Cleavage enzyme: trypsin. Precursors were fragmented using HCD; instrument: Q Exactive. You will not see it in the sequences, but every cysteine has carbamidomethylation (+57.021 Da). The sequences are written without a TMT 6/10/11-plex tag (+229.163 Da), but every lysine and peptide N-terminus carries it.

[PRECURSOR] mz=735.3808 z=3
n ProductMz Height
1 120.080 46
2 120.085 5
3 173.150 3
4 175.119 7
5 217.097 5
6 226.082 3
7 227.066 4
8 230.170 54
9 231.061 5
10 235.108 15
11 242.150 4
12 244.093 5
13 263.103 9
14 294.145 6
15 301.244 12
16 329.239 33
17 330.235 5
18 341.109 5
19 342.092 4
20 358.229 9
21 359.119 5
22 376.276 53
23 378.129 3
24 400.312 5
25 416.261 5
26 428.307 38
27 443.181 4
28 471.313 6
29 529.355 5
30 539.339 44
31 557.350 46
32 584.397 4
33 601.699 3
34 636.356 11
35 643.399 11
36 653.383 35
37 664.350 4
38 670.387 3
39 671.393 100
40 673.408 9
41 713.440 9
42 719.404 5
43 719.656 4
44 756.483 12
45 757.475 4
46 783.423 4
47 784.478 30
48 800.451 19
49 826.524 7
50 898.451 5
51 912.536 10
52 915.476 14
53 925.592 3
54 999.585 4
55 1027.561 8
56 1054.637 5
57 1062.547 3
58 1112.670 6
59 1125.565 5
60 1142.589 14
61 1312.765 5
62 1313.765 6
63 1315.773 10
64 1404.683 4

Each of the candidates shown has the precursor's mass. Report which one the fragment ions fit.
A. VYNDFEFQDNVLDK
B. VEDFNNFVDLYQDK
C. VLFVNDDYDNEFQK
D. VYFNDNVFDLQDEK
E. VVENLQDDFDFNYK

Answer E: VVENLQDDFDFNYK. Matched fragment ions of the b and y series: 2 for A, 2 for B, 2 for C, 2 for D and 15 for E.

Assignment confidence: 99%
Peak annotations: 376.276 [y1] | 539.339 [y2] | 653.383 [y3] | 800.451 [y4] | 915.476 [y5] | 1062.547 [y6] | 329.239 [b1] | 428.307 [b2] | 557.350 [b3] | 671.393 [b4] | 784.478 [b5] | 912.536 [b6] | 1027.561 [b7] | 1142.589 [b8] | 1404.683 [b10] | 636.356 [y3-NH3] | 783.423 [y4-NH3] | 898.451 [y5-NH3] | 1125.565 [b8-NH3] | 301.244 [a1] | 400.312 [a2] | 529.355 [a3] | 643.399 [a4] | 756.483 [a5] | 226.082 [internal-EN-H2O] | 231.061 [internal-DD] | 235.108 [internal-DF-CO] | 242.150 [internal-LQ] | 244.093 [internal-EN] | 263.103 [internal-DF] | 359.119 [internal-QDD] | 378.129 [internal-DDF] | 120.080 [imm(F)] | 230.170 [intact tag]